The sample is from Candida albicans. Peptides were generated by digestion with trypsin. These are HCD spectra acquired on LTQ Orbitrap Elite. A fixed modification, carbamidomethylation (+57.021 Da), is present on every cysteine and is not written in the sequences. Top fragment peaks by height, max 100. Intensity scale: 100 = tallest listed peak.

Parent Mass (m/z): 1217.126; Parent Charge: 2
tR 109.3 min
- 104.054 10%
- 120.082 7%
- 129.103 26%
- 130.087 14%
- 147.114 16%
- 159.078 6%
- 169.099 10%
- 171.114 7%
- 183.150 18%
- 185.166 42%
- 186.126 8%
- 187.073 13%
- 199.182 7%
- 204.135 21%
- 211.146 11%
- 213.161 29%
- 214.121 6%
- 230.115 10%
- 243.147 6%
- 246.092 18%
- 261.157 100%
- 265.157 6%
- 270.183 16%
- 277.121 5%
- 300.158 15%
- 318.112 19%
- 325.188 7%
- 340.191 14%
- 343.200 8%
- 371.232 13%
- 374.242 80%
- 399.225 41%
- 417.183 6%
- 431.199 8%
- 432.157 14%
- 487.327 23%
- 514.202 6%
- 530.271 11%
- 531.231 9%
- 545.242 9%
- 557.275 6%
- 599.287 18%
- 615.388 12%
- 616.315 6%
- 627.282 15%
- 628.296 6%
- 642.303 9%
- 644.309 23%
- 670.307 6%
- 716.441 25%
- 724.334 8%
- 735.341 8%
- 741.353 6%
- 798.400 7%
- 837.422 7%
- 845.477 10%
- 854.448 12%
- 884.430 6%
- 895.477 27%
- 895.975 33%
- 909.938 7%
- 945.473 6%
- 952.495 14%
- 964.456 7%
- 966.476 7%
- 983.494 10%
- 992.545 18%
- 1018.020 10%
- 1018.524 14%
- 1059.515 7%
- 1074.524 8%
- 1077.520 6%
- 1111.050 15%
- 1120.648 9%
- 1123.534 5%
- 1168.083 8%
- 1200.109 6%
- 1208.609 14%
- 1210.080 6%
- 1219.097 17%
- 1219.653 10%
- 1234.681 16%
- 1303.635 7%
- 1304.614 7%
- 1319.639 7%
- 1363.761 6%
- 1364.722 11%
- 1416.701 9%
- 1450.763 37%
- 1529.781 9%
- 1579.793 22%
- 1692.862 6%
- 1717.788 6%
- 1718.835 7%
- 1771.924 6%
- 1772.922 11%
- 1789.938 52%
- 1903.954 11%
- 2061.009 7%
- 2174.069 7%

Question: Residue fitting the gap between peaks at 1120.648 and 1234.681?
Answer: The spacing of 114.033 matches asparagine (N), whose residue mass is 114.043.

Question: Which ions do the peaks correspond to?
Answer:
147.114: y1
204.135: y2
261.157: y3
374.242: y4
487.327: y5
615.388: y6
716.441: y7
845.477: y8
992.545: y9
1120.648: y10
1234.681: y11
1450.763: y13
1579.793: y14
1789.938: y16
895.477: y16++
952.495: y17++
1018.020: y18++
1111.050: y20++
213.161: b2
270.183: b3
399.225: b4
530.271: b5
644.309: b6
854.448: b8
983.494: b9
909.938: b16++
129.103: y1-H2O
130.087: y1-NH3
186.126: y2-H2O
243.147: y3-H2O
1771.924: y16-H2O
1772.922: y16-NH3
627.282: b6-NH3
724.334: b7-NH3
837.422: b8-NH3
966.476: b9-NH3
185.166: a2
371.232: a4
616.315: a6
1208.609: prec-NH3++
159.078: int(GE-CO)
171.114: int(IG)
183.150: int(PI-CO)
187.073: int(GE)
211.146: int(PI)
230.115: int(TQ)
246.092: int(MN)
277.121: int(FE)
300.158: int(IGE)
318.112: int(GEM)
325.188: int(NPI)
340.191: int(PIE)
343.200: int(TQI)
431.199: int(IGEM)
432.157: int(GEMN)
670.307: int(PIESEN)
104.054: Imm-M
120.082: Imm-F
895.975: y16++ iso1
1018.524: y18++ iso1

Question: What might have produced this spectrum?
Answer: VIGEMNPIESENKFETQIIGGK (99%)

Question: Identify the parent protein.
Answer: Elongation factor G, mitochondrial (MEF1, Q5AL45), residues 574 to 595.

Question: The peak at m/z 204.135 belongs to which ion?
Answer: Identity of m/z 204.135: y2 - the last 2 residues (GK), charge 1+.

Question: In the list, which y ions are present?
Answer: y1, y2, y3, y4, y5, y6, y7, y8, y9, y10, y11, y13, y14, y16, y17, y18 and y20.

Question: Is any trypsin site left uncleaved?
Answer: 1 (after K13).